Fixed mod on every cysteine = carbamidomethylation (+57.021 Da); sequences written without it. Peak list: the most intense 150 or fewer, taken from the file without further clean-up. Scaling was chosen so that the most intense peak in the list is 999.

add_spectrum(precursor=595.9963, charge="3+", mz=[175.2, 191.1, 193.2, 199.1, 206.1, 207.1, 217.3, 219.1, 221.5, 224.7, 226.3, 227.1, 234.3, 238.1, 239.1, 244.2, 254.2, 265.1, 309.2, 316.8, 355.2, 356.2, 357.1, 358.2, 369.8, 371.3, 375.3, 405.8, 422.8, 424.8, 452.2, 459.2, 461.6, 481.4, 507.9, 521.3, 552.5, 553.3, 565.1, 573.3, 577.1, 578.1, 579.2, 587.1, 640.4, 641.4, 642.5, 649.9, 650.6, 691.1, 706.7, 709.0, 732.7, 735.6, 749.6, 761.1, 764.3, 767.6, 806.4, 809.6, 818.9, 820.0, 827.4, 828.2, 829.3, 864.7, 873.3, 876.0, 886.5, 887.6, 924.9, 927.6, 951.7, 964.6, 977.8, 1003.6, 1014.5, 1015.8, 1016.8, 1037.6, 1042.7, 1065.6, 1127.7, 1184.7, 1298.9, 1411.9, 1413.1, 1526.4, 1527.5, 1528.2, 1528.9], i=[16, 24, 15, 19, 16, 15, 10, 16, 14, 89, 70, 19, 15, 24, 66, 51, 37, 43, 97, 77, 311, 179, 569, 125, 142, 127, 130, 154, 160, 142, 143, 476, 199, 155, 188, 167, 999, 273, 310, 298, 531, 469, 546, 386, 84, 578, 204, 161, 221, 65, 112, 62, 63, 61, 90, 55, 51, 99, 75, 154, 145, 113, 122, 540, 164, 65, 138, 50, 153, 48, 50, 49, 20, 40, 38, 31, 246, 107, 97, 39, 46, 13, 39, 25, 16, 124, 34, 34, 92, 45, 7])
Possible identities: {"(carb)-GLKEGIPALDNFLDKL": "very likely"}
Mods: carbamylation on the N-terminus; Elemental formula: C81H132N20O25; Cleavages seen: 7 of 15; Neutral mass: 1784.967 Da
Identified fragments:
357.1 y(3)-H2O
358.2 y(3)-H2O isotope
369.8 b(7) 2+
375.3 y(3)
461.6 b(9) 2+
552.5 b(15) 3+
573.3 y(10) 2+
641.4 b(6)
642.5 b(6) isotope
706.7 b(13) 2+
749.6 y(6)
809.6 b(8)
818.9 b(15)-H2O 2+
828.2 b(15) 2+
1037.6 b(10)
1127.7 y(10)-H2O
1411.9 b(13)
1413.1 b(13) isotope

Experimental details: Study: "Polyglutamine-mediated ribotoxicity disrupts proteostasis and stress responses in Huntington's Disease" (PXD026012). Species in the dataset: Homo sapiens and Mus musculus. Conditions of this sample: method: CID, ion trap MS/MS peak list (MaxQuant). Peptides were produced with trypsin as the protease. Expect fragment mass errors of up to 0.5 m/z.